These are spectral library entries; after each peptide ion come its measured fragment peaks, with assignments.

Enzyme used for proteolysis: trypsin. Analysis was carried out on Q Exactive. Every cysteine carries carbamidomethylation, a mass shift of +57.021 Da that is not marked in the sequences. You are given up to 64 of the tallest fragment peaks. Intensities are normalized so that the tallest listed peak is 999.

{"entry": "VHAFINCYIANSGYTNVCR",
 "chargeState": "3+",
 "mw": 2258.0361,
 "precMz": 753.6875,
 "peaks": [[175.119,127,"y1+"],[187.144,999],[215.140,145],[235.119,186],[237.135,137,"b2+"],[308.172,136,"b3+"],[333.172,210,"b6-NH3++"],[351.178,404],[408.210,109],[434.218,384,"y3+"],[447.219,258],[454.746,115],[455.188,106],[455.242,172,"b4+"],[464.261,191],[549.243,134],[560.304,315],[568.326,154,"b5+"],[649.310,131,"y5+"],[650.295,214],[659.373,372],[682.367,209,"b6+"],[690.347,306],[751.390,360],[758.441,457],[779.295,124],[809.414,194],[813.364,111],[816.449,127],[837.416,424],[842.397,585,"b7+"],[869.390,297,"y7+"],[870.379,345],[914.453,110],[930.491,256],[936.477,379],[956.427,255,"y8+"],[957.417,236],[982.449,300],[1005.462,604,"b8+"],[1013.401,145],[1043.575,634],[1049.566,214],[1055.438,103],[1070.468,104,"y9+"],[1071.455,410],[1093.484,151],[1110.506,202],[1118.548,142,"b9+"],[1124.479,122,"y10-NH3+"],[1125.467,113],[1141.510,132,"y10+"],[1142.494,731],[1156.658,396],[1192.547,432],[1210.581,113],[1227.527,187],[1255.569,107],[1293.712,504],[1305.625,190],[1321.664,260],[1390.590,129],[1715.819,216],[1812.880,306]]}
Reliability: high, 99%

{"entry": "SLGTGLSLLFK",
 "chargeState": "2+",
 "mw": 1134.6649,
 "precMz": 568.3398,
 "peaks": [[84.045,33],[84.081,92,"immonium K-NH3"],[86.097,697,"immonium L/I"],[87.056,64],[102.055,19],[110.072,71],[113.071,16],[120.081,245,"immonium F"],[128.107,34],[129.102,192,"y1-H2O+"],[130.086,64,"y1-NH3+"],[136.076,146],[143.118,87,"internal-LG-CO"],[147.113,141,"y1+"],[157.134,13],[159.077,20,"internal-GT"],[159.092,127],[170.060,14],[171.113,34,"internal-LG"],[173.128,999,"a2+"],[175.119,70],[199.181,23],[201.123,202,"b2+"],[215.139,23],[240.133,14,"b3-H2O+"],[242.149,14],[253.096,17],[258.145,77,"b3+"],[276.170,14,"y2-H2O+"],[276.213,14],[294.182,75,"y2+"],[301.187,22],[302.899,13],[314.208,31,"internal-LSL"],[339.202,14],[353.218,25],[371.229,15,"internal-GLSL"],[380.192,20],[398.204,31,"b5-H2O+"],[398.240,51],[407.265,61,"y3+"],[432.219,26],[459.278,60,"y9-H2O++"],[466.266,14],[493.278,35],[508.595,13],[511.288,57,"b6-H2O+"],[520.351,18,"y4+"],[542.238,16],[605.995,18],[606.362,24],[607.383,71,"y5+"],[624.370,60],[691.557,20],[707.921,20],[714.379,33],[715.413,23],[720.464,32,"y6+"],[771.442,25],[777.487,120,"y7+"],[878.531,37,"y8+"],[917.542,44,"y9-H2O+"],[935.555,292,"y9+"],[991.317,21]]}
Reliability: high, 99%

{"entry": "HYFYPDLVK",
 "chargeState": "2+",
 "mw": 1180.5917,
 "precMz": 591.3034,
 "peaks": [[83.061,31],[84.045,26],[84.082,228,"immonium K-NH3"],[86.097,423,"immonium L/I"],[93.045,19],[110.072,999,"immonium H"],[119.082,30],[129.102,188,"y1-H2O+"],[130.086,253,"y1-NH3+"],[136.076,145,"immonium Y"],[138.067,55],[147.113,305,"y1+"],[157.134,83],[185.129,50],[213.087,154,"internal-PD"],[223.108,21],[228.113,85],[239.154,35],[246.181,108,"y2+"],[256.108,32],[262.141,53],[273.135,520,"a2+"],[283.144,74,"internal-YF-CO"],[298.177,24],[301.130,483,"b2+"],[311.139,85,"internal-YF"],[326.171,281,"internal-PDL"],[359.265,110,"y3+"],[376.152,64,"internal-YPD"],[392.587,23],[392.616,30],[393.185,19],[397.246,72],[425.240,108,"internal-PDLV"],[430.188,313,"b3-H2O+"],[448.198,169,"b3+"],[459.220,70],[461.241,21],[473.241,21],[474.294,21,"y4+"],[489.235,23,"internal-YPDL"],[523.218,21,"internal-FYPD"],[560.309,26],[571.345,468,"y5+"],[583.268,74,"a4+"],[608.309,52],[611.263,358,"b4+"],[636.305,57],[653.312,31],[734.409,90,"y6+"],[767.398,82],[771.371,19],[773.362,78],[805.332,60,"b6-H2O+"],[823.341,387,"b6+"],[878.434,42],[881.474,180,"y7+"],[908.430,96,"a7+"],[930.470,22],[936.424,224,"b7+"],[996.507,32],[1044.539,160,"y8+"],[1045.176,18],[1181.585,34]]}
Reliability: high, 99%

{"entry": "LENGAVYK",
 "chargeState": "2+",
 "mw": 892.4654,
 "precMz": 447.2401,
 "peaks": [[70.066,17],[72.082,55,"immonium V"],[84.045,42,"immonium E-H2O"],[84.081,71,"immonium K-NH3"],[86.097,999,"immonium L/I"],[91.058,16],[102.055,98,"immonium E"],[104.054,25],[115.087,18],[129.102,118,"y1-H2O+"],[130.086,31,"y1-NH3+"],[133.043,13],[136.076,77,"immonium Y"],[157.134,51],[173.092,26],[173.128,13],[175.120,18],[197.129,23],[200.028,17],[215.115,27],[215.139,332,"a2+"],[226.083,21],[228.135,28,"internal-GAV"],[234.145,24],[243.109,190,"internal-NGA"],[243.134,88,"b2+"],[283.104,15],[292.130,17],[292.166,29,"y2-H2O+"],[293.217,112],[309.120,19],[310.176,235,"y2+"],[325.151,18],[327.131,13],[339.228,11],[342.177,64,"internal-NGAV"],[343.136,34],[345.178,11],[354.141,54],[355.126,18],[361.026,56],[361.152,11],[362.205,10],[372.152,30,"internal-ENGA"],[409.245,76,"y3+"],[480.284,19,"y4+"],[488.216,11],[525.268,40],[537.304,54,"y5+"],[634.325,28,"y6-NH3+"],[637.885,13],[649.312,10],[650.313,30],[651.348,216,"y6+"],[709.317,39],[719.053,11],[762.380,35,"y7-H2O+"],[763.372,11],[780.391,124,"y7+"]]}
Reliability: high, 99%